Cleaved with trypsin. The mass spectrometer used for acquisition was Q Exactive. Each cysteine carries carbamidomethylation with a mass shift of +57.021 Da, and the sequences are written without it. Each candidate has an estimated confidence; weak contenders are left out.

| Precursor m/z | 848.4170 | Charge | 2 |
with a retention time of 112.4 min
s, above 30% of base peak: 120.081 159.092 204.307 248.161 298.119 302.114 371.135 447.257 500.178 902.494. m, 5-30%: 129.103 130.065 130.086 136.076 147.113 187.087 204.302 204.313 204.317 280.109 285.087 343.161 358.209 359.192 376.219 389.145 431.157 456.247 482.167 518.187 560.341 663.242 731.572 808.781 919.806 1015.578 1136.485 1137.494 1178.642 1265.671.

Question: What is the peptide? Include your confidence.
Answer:
- (ac)-SWDSYIDNLIAQTK [high, 99%]

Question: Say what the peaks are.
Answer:
129.103: y1-H2O
130.086: y1-NH3
136.076: imm(Y)
147.113: y1
159.092: imm(W)
248.161: y2
298.119: b2-H2O
302.114: int WD
343.161: int IDN
358.209: y3-H2O
359.192: y3-NH3
371.135: int WDS-H2O
376.219: y3
389.145: int WDS
431.157: b3
447.257: y4
456.247: int IDNL
500.178: b4-H2O
518.187: b4
560.341: y5
663.242: b5-H2O
902.494: y8
1015.578: y9
1136.485: b9
1137.494: b9 isotope
1178.642: y10
1265.671: y11

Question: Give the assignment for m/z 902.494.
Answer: It is y8 at m/z 902.494: the last 8 residues (DNLIAQTK), charge 1+.

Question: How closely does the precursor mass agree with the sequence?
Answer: m/z calculated: 848.4149. Resulting error: +2.5 ppm.